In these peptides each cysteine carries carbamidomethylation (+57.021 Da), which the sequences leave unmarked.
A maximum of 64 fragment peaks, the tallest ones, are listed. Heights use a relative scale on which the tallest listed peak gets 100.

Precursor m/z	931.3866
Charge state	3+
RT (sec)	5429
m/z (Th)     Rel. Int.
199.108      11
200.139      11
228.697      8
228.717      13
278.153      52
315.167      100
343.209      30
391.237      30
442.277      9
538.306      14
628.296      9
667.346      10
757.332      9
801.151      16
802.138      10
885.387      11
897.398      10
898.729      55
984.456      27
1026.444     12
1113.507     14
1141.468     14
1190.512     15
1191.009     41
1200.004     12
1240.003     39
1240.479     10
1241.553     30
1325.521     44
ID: KADPTDEAGVEGAKS[+79.9663]DDEDDEFLMK (0.99)
Modified residues: phosphorylation on S15; Chemical formula: C112H175N28O51PS; Monoisotopic mass: 2791.1419 Da; Share of listed intensity explained: 78%; Cleavages seen: 15 of 24; Measured neutral mass: 2791.138 Da
Annotation: [(278.153, "y2"), (391.237, "y3"), (538.306, "y4"), (667.346, "y5"), (897.398, "y7"), (1026.444, "y8"), (1141.468, "y9"), (200.139, "b2"), (315.167, "b3"), (628.296, "b6"), (757.332, "b7"), (885.387, "b9"), (984.456, "b10"), (1113.507, "b11"), (1241.553, "b13"), (1325.521, "y11-H3PO4"), (1190.512, "y22-H3PO4++"), (898.729, "prec-H3PO4+++"), (199.108, "int. PT"), (1191.009, "y22-H3PO4++ isotope")]

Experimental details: The sample under study is from Caenorhabditis elegans. Enzyme: trypsin. Precursors were fragmented using HCD; instrument: Q Exactive HF.